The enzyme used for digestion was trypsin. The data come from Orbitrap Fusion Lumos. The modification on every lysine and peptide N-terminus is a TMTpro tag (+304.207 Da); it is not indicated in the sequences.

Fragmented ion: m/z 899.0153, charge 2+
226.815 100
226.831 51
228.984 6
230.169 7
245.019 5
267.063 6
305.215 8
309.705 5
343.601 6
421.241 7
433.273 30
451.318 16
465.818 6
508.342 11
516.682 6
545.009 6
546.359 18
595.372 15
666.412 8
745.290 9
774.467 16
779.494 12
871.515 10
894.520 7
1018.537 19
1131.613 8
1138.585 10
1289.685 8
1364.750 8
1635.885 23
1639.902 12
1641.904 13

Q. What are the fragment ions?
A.
  451.318 y1 +K
  508.342 y2 +G
  595.372 y3 +S
  666.412 y4 +A
  779.494 y5 +L
  894.520 y6 +D
  1138.585 y8 +DE
  1364.750 y10 +II
  433.273 b1 +Q
  546.359 b2 +I
  774.467 b4 +ID
  1018.537 b6 +ED
  1131.613 b7 +L
  1289.685 b9 +AS
  305.215 tag ion

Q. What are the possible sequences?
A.
1) QIIDEDLASGK | 0.99